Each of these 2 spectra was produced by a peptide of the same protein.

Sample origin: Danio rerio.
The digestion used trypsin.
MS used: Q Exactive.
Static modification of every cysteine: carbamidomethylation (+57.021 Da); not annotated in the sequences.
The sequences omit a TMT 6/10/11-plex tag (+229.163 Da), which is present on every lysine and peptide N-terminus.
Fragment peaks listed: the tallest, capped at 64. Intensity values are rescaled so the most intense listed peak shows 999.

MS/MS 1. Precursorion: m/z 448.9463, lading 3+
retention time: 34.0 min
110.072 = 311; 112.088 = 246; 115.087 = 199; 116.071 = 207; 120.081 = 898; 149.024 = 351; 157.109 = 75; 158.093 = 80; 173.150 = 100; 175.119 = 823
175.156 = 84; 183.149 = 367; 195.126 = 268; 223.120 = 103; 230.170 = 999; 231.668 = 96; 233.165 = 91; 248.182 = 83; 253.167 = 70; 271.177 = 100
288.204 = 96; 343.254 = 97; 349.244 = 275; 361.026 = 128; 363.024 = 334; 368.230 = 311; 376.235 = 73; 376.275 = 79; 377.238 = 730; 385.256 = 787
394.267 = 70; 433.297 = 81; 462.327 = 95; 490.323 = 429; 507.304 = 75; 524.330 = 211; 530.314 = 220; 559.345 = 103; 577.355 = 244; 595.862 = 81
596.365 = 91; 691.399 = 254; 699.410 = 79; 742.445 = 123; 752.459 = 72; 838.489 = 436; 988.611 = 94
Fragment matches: 175.12 is y1; 288.20 is y2; 385.26 is y3; 377.24 is b1; 490.32 is b2; 577.36 is b3; 691.40 is b4; 157.11 is y1-H2O; 158.09 is y1-NH3; 271.18 is y2-NH3; 368.23 is y3-NH3; 524.33 is y4-NH3; 376.24 is y6-NH3 2+; 838.49 is y7-NH3; 559.35 is b3-H2O; 349.24 is a1; 462.33 is a2; 112.09 is imm R-NH3; 120.08 is imm F; 230.17 is cleaved tag
Sequences that fit:
1) FISNLRPIR	0.99

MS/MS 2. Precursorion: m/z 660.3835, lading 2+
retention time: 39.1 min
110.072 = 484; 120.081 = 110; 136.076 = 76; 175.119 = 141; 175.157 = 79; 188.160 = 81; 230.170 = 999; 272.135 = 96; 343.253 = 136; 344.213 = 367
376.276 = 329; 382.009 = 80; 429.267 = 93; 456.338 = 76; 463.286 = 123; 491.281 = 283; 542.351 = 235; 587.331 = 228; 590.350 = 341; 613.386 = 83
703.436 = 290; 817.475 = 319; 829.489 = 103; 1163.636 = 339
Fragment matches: 175.12 is y1; 829.49 is y7; 344.21 is b1; 491.28 is b2; 590.35 is b3; 703.44 is b4; 817.48 is b5; 272.14 is y2-NH3; 463.29 is a2; 120.08 is imm F; 230.17 is cleaved tag
Sequences that fit:
1) NFVINTINR	0.99

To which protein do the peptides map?
Collagen alpha-2(VI) chain (col6a2, A0A8M9PVL2).

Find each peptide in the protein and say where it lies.
FISNLRPIR (184-192), NFVINTINR (705-713).

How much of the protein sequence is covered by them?
Out of 1090 residues, 18; that is 2%.